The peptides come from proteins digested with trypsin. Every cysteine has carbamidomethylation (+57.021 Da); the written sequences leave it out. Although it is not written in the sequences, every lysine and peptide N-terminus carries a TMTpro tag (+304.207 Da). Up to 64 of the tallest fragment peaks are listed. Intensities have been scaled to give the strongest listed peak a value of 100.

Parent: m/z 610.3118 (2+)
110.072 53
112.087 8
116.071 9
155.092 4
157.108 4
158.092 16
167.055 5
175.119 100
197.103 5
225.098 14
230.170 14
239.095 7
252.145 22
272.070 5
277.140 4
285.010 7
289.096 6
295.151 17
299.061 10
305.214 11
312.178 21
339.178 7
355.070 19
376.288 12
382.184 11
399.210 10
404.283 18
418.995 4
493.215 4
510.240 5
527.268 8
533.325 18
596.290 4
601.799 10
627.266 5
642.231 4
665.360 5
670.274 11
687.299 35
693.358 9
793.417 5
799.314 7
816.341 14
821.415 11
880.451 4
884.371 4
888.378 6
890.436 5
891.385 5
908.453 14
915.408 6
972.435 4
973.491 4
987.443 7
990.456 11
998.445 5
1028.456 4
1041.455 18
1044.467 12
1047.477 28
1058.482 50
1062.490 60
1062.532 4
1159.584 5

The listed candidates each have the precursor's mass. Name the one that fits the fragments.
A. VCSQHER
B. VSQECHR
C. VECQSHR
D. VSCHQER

C: VECQSHR.

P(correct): 0.99
Fragment assignments: y1 = 175.119, H immonium = 110.072, y5 = 687.299, y2 = 312.178, b1 = 404.283, b2 = 533.325, y2-17 = 295.151, y1-17 = 158.092, b5 = 908.453, internal SH = 225.098, y6 = 816.341, a1 = 376.288, y3-17 = 382.184, tag ion = 305.214, b4 = 821.415, y5-17 = 670.274, y3 = 399.210, precursor-17(2+) = 601.799, b3 = 693.358, y4 = 527.268, R-17 immonium = 112.087, y6-17 = 799.314, internal CQ = 289.096, y4-17 = 510.240, a4 = 793.417, b5-18 = 890.436, internal SH-28 = 197.103, a3 = 665.360, a5 = 880.451, y1-18 = 157.108